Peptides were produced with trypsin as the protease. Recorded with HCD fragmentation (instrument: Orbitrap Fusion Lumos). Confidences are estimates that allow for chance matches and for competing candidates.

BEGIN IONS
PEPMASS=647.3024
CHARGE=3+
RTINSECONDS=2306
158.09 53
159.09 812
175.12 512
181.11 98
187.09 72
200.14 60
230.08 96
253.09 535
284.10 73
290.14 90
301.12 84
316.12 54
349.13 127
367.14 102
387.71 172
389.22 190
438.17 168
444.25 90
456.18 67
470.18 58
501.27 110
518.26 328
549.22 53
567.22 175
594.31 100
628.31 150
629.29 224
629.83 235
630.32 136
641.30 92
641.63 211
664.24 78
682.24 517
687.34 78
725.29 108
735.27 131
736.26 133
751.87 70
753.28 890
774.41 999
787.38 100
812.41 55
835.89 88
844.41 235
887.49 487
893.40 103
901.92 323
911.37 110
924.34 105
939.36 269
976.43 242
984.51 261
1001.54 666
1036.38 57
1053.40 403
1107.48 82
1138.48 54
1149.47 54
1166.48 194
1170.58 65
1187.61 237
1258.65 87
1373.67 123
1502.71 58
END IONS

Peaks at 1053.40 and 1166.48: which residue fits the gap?
The gap equals 113.08 and corresponds to leucine or isoleucine (L/I), which has a residue mass of 113.08.

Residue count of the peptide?
Length: 16 residues.

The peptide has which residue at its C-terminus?
Arginine (R).

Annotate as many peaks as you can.
158.09 = y1-NH3 | 159.09 = W immonium | 175.12 = y1 | 230.08 = int(DN) | 253.09 = b2 | 290.14 = y2 | 316.12 = int(AED) | 349.13 = b3-H2O | 367.14 = b3 | 387.71 = y6(2+) | 389.22 = y3 | 438.17 = b4 | 444.25 = y7(2+) | 470.18 = b8(2+) | 501.27 = y8(2+) | 518.26 = y4 | 567.22 = b5 | 594.31 = y9(2+) | 628.31 = y5-H2O | 629.29 = y5-NH3 | 629.83 = y10(2+) | 641.30 = prec-H2O(3+) | 641.63 = prec-NH3(3+) | 664.24 = b6-H2O | 682.24 = b6 | 687.34 = y11(2+) | 725.29 = a7 | 735.27 = b7-H2O | 736.26 = b7-NH3 | 751.87 = y12(2+) | 753.28 = b7 | 774.41 = y6 | 787.38 = y13(2+) | 835.89 = y14-NH3(2+) | 844.41 = y14(2+) | 887.49 = y7 | 893.40 = y15-NH3(2+) | 901.92 = y15(2+) | 911.37 = a8 | 939.36 = b8 | 984.51 = y8-NH3 | 1001.54 = y8 | 1036.38 = b9-NH3 | 1053.40 = b9 | 1149.47 = b10-NH3 | 1166.48 = b10 | 1170.58 = y9-NH3 | 1187.61 = y9 | 1258.65 = y10 | 1373.67 = y11 | 1502.71 = y12

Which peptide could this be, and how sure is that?
- HDNAEDAWNLKQEVDR: high

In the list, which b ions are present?
b2, b3, b4, b5, b6, b7, b8, b9 and b10.